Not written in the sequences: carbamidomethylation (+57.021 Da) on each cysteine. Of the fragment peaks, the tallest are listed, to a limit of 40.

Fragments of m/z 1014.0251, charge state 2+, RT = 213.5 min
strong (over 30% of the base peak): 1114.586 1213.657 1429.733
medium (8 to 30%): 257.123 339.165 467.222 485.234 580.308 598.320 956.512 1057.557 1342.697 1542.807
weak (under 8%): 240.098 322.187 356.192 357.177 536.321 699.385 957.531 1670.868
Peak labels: [(257.123, "QQ internal"), (322.187, "y2+"), (339.165, "b3-H2O+"), (356.192, "VQQ internal"), (357.177, "b3+"), (467.222, "b4-H2O+"), (485.234, "b4+"), (536.321, "y4+"), (580.308, "b5-H2O+"), (598.320, "b5+"), (699.385, "y5+"), (956.512, "y8+"), (1057.557, "y9+"), (1114.586, "y10+"), (1213.657, "y11+"), (1342.697, "y12+"), (1429.733, "y13+"), (1542.807, "y14+"), (1670.868, "y15+")]
Possible sequences:
- EVQQLSEVGTGSLYTLFR (99%)
Modified residues: none
Molecular formula: C90H143N23O30
Monoisotopic mass: 2026.0371 Da
Intensity explained: 98%
Cleavages seen: 11 of 17
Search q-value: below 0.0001
Protein's organism: Pseudomonas putida
Order not fixed by the main ion series: E1-Q3, G11-L13, T15-L16, F17-R18

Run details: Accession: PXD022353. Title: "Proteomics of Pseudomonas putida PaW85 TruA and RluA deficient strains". Source organism: Pseudomonas putida KT2440. Experimental condition: strain: PaW85 (KT2440 isogenic); material: whole cells; genotype: wild type; medium: M9 glucose + casamino acids; time: mid-log phase. The digesting enzyme was trypsin. Measurements were performed with LTQ Orbitrap XL as the instrument.